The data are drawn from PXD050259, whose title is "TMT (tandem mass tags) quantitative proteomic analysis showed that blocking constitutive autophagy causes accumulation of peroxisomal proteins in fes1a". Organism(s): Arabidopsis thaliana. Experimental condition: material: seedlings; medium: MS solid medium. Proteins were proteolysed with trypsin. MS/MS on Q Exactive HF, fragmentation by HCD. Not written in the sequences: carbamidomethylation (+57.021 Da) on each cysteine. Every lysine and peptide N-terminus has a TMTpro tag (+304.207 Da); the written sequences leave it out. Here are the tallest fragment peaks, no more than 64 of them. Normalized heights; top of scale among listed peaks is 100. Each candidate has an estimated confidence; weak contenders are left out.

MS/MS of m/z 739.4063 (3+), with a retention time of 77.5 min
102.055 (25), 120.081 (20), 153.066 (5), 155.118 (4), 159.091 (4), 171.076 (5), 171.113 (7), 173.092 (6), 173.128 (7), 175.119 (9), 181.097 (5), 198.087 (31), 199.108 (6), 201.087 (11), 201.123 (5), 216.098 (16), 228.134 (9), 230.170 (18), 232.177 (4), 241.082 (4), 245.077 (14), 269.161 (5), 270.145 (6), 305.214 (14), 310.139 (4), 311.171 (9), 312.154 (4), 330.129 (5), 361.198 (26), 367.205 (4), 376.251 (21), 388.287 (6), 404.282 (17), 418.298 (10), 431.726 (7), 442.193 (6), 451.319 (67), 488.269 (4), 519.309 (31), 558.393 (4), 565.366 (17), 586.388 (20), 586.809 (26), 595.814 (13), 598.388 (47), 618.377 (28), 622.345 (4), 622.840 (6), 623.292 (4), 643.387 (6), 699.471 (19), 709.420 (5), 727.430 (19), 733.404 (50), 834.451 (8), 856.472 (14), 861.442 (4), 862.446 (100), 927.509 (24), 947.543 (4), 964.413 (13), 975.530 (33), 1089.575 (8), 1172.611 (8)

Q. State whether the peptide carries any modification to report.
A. No, there is none to report.

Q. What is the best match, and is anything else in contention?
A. VDVDELNTVAEEFK (prob. 99%)

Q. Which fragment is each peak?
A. 862.446 [b_5] | 451.319 [y_1] | 733.404 [b_4] | 598.388 [y_2] | 975.530 [b_6] | 519.309 [b_2] | 198.087 [NT-H2O internal] | 618.377 [b_3] | 102.055 [imm. E] | 927.509 [y_5] | 120.081 [imm. F] | 727.430 [y_3] | 404.282 [b_1] | 216.098 [NT internal] | 856.472 [y_4] | 305.214 [intact tag] | 245.077 [DE internal] | 201.087 [AE internal] | 228.134 [LN internal] | 834.451 [a_5] | 1172.611 [b_8-H2O] | 1089.575 [b_7] | 171.113 [VA internal] | 173.128 [TV-CO internal] | 173.092 [AE-CO internal] | 201.123 [TV internal] | 330.129 [DVD internal] | 709.420 [y_3-H2O]

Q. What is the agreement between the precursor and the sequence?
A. The computed m/z is 739.4029; the error is therefore +4.6 ppm.